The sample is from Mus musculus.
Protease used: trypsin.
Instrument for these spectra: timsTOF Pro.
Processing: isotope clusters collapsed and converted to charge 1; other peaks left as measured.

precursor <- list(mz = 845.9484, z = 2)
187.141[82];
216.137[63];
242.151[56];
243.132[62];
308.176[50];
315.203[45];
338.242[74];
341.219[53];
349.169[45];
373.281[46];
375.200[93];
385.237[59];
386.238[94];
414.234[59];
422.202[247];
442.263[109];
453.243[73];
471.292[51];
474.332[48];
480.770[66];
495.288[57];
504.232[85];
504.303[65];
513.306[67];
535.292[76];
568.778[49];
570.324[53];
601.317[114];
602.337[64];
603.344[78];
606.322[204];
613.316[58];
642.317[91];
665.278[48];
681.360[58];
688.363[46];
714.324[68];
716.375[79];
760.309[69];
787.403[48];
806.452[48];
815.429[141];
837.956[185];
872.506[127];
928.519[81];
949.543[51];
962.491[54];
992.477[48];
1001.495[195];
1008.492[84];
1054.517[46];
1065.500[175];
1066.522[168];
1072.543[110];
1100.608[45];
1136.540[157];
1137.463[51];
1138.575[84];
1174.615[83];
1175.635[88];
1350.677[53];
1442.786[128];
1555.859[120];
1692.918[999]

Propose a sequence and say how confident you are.
VLGATLAGC[+57.0215]ELALGM[+15.9949]AK
Estimated probability: 0.99

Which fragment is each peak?
242.151: internal-LGA | 341.219: b4+ | 422.202: y4+ | 442.263: b5+ | 471.292: y5-CH4SO+ | 535.292: y5+ | 568.778: y11++ | 606.322: y6+ | 787.403: y16-H2O++ | 1008.492: y9+ | 1065.500: y10+ | 1072.543: y11-CH4SO+ | 1136.540: y11+ | 1138.575: b12-H2O+ | 1350.677: y13+

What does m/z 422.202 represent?
The identity of the m/z 422.202 peak is y4+: the last 4 residues (GMAK), charge 1+.

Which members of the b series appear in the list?
b4 and b5.

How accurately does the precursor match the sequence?
Since the calculated m/z is 845.9470, the error works out to +1.7 ppm.

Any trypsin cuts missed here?
It has none.